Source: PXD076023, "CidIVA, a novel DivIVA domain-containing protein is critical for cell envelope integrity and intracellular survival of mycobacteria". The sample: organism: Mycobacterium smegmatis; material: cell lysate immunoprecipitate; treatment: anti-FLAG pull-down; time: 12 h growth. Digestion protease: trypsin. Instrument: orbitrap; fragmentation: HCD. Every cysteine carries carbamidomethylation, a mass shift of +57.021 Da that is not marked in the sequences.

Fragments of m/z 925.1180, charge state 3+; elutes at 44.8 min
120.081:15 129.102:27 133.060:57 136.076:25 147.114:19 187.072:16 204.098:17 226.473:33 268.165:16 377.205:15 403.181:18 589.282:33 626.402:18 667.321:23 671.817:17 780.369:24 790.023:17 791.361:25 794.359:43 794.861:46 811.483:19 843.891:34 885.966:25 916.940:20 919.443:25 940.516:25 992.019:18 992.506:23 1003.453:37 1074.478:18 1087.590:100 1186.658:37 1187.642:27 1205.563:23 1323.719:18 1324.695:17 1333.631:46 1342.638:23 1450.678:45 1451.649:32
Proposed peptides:
1) GRFDESVPDYVGQHVFEANPQIIR [very likely, 90%]
Calculated monoisotopic mass: 2772.3620 Da
Mass error: -10.7 ppm
Backbone bonds with an ion: 8 of 23
Order not shown by the fragments: G1-V7, P8-D9, Y10-Q13, A18-N19, P20-R24
Peaks accounted for:
m/z 1087.590: y9
m/z 794.861: b14++ 13C
m/z 1450.678: b13
m/z 794.359: b14++
m/z 1003.453: b9
m/z 1186.658: y10
m/z 843.891: b15++
m/z 136.076: immonium Y
m/z 940.516: y8
m/z 791.361: b7
m/z 885.966: y15++
m/z 919.443: precursor-NH3+++
m/z 811.483: y7
m/z 1074.478: b19++
m/z 992.019: y17++
m/z 626.402: y5
m/z 1323.719: y11
m/z 120.081: immonium F